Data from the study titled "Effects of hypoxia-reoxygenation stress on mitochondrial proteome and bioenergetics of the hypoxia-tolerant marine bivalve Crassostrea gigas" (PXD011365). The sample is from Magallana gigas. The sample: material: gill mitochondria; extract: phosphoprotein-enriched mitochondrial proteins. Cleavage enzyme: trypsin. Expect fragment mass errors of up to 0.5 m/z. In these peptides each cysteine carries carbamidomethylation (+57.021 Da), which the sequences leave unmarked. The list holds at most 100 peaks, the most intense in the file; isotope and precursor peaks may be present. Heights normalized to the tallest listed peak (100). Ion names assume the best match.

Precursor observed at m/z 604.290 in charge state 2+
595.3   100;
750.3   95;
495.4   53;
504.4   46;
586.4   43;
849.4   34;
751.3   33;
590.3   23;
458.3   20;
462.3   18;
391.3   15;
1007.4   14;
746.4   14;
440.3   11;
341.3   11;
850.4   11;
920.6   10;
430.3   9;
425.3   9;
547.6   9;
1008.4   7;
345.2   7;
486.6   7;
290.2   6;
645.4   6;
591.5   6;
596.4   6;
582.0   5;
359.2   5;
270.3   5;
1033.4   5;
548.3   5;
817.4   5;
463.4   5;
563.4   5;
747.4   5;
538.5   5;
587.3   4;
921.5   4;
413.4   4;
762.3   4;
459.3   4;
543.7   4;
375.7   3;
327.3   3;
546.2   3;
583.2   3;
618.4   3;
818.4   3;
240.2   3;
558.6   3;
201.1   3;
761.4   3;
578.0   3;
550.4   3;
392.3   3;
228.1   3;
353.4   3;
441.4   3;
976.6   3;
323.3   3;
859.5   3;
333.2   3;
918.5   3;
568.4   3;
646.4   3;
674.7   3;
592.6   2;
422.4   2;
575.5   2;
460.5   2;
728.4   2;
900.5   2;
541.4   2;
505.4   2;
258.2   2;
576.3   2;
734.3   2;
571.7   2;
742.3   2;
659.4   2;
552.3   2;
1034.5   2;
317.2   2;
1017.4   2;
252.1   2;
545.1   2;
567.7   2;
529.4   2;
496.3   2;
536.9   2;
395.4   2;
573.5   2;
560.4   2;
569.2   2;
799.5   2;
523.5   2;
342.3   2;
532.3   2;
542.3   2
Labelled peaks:
290.2: y_2
391.3: y_3
462.3: y_4
590.3: y_5
750.3: y_6
849.4: y_7
425.3: y_7²⁺
920.6: y_8
1007.4: y_9
504.4: y_9²⁺
547.6: y_10²⁺
201.1: b_2
359.2: b_4
458.3: b_5
618.4: b_6
746.4: b_7
817.4: b_8
918.5: b_9
1033.4: b_10
495.4: y_9-H2O²⁺
270.3: b_3-H2O
341.3: b_4-H2O
440.3: b_5-H2O
728.4: b_7-H2O
900.5: b_9-H2O
430.3: a_5
595.3: p-H2O²⁺
392.3: y_3 iso1
441.4: b_5-H2O iso1
459.3: b_5 iso1
463.4: y_4 iso1
591.5: y_5 iso1
747.4: b_7 iso1
751.3: y_6 iso1
818.4: b_8 iso1
850.4: y_7 iso1
921.5: y_8 iso1
1008.4: y_9 iso1
1034.5: b_10 iso1
Rank 1: LSSAVCQATDR
ID confidence: 0.99
PTMs: only the fixed ones; Chemical formula: C47H82N16O19S; Monoisotopic mass: 1206.5663 Da; Share of listed intensity explained: 74%; Bonds covered: 10 of 10; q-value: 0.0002